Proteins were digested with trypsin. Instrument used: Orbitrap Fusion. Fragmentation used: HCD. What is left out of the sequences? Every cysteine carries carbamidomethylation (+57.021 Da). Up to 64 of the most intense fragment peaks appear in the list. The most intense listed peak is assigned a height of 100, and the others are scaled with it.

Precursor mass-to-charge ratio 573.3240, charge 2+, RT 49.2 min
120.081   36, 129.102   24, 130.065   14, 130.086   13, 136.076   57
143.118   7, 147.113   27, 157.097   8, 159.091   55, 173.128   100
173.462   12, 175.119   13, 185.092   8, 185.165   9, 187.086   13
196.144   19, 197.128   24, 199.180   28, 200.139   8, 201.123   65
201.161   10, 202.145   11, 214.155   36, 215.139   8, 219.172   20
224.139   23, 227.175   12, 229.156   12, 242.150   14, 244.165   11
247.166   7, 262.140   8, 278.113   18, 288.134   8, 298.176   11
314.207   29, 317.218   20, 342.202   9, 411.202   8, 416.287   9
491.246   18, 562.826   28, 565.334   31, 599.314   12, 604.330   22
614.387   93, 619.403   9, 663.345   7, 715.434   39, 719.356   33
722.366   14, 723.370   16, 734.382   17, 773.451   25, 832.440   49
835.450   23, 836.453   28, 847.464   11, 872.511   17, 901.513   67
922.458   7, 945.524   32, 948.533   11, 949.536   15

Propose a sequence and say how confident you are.
#1 SLILDITQDK, probability 99%

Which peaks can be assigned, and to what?
- 173.128: a2
- 201.123: b2
- 832.440: y7
- 719.356: y6
- 945.524: y8
- 314.207: b3
- 147.113: y1
- 129.102: y1-H2O
- 604.330: y5
- 491.246: y4
- 130.086: y1-NH3
- 342.202: internal ILD
- 262.140: y2
Probably co-isolated: QLWTPTVGLK [z=2] - b2 242.150, y3 317.218, y4 416.287, y6 614.387, y7 715.434, y8 901.513